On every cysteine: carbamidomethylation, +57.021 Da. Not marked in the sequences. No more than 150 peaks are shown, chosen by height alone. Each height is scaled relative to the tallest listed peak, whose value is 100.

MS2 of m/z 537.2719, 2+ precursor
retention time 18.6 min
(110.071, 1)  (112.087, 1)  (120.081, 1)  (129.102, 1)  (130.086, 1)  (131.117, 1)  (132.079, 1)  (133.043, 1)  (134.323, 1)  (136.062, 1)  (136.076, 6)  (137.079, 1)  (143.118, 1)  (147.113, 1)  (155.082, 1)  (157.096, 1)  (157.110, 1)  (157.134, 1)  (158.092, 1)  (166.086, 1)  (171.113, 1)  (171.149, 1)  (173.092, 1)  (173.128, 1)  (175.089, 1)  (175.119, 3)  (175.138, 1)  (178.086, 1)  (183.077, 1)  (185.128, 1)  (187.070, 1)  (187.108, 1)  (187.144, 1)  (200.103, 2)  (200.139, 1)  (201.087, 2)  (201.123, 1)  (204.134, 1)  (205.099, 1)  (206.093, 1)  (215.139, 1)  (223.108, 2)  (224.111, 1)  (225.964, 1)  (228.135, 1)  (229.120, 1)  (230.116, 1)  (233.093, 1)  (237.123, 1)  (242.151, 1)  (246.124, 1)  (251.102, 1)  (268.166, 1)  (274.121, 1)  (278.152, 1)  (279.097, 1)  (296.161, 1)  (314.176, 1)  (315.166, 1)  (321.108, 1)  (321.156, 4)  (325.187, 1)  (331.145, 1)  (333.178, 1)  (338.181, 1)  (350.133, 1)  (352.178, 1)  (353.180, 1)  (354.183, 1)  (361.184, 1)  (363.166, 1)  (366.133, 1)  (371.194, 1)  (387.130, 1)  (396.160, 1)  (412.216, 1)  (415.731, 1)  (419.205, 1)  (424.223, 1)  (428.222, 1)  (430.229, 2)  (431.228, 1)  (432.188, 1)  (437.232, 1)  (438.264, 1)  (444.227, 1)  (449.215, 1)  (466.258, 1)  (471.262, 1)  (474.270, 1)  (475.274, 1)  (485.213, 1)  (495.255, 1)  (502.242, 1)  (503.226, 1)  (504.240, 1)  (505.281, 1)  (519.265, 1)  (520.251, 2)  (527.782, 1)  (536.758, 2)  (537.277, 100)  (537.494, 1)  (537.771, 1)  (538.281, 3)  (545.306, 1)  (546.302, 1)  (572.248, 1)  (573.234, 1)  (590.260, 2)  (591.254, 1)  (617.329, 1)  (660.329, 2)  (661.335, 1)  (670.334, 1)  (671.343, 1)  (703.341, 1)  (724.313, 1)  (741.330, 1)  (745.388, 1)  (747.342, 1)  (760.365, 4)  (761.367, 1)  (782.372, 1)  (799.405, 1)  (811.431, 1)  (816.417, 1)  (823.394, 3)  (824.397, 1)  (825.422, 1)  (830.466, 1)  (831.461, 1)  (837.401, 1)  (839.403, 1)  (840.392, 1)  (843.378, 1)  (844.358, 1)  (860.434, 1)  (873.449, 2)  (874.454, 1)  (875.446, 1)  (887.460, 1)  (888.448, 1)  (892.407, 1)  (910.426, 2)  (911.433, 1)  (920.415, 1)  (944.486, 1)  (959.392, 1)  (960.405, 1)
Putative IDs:
1. EALGLCPEGK 0.99
Elemental formula: C45H76N12O16S
Error: +6.5 ppm
Share of listed intensity explained: 13%
Bonds covered: 9 of 9
Peptide ends: one end was not made by the enzyme
Order taken from the database: none
Labelled peaks:
147.113 y1
204.134 y2
333.178 y3
430.229 y4
590.260 y5
703.341 y6
352.178 y6++
760.365 y7
873.449 y8
437.232 y8++
944.486 y9
201.087 b2
371.194 b4
129.102 y1-H2O
130.086 y1-NH3
187.108 y2-NH3
315.166 y3-H2O
412.216 y4-H2O
572.248 y5-H2O
573.234 y5-NH3
428.222 y8-H2O++
183.077 b2-H2O
296.161 b3-H2O
353.180 b4-H2O
173.092 a2
242.151 internal-ALG
331.145 internal-GLC
444.227 internal-LGLC
133.043 immonium C(cam)
354.183 b4-H2O isotope
431.228 y4 isotope
761.367 y7 isotope
874.454 y8 isotope

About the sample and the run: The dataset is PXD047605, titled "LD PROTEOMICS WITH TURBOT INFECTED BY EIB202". The sample material stems from Scophthalmus maximus. The proteins had been digested by trypsin. Acquisition: HCD on Q Exactive HF.